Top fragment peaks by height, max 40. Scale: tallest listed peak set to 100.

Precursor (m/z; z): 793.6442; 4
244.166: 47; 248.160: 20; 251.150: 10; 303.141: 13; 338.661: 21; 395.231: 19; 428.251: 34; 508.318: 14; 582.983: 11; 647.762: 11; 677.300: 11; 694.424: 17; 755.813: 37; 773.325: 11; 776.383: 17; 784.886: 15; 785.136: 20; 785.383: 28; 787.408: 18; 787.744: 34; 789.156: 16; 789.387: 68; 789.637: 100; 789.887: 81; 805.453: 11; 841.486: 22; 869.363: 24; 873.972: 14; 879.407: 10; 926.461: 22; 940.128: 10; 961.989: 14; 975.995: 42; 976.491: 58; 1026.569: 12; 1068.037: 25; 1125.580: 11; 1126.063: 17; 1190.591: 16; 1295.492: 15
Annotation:
ion	m/z
y2	248.16
y3	395.23
y4	508.32
y6	694.42
y7	841.49
y9	1026.57
y14^2	805.45
y15^2	873.97
y15^3	582.98
y20^2	1125.58
b25^3	926.46
b5-18^2	303.14
b6-17	677.30
b6-18^2	338.66
b7-17	776.38
b12-17	1295.49
b12-18^2	647.76
b14-17^2	773.33
b16-17^2	879.41
prec-18^4	789.16
prec-17^4	789.39
prec-17^4 isotope	789.64
prec-17^4 2nd isotope	789.89
Sequences that fit:
* QQTQHAVEGDCDIHVLKQDGQFSVLFTK | very likely, 90%
Mods: none
Elemental formula: C138H215N39O45S
Precursor error: +0.7 ppm
Cleavages seen: 9 of 27
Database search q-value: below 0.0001
Protein: Alpha-2-HS-glycoprotein (AHSG, P12763)
Protein positions: 104-131
Protein's organism: Bos taurus

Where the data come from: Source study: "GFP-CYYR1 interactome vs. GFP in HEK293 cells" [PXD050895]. This one is from Homo sapiens. Protease used: trypsin. Instrument and fragmentation method: Q Exactive HF-X, HCD.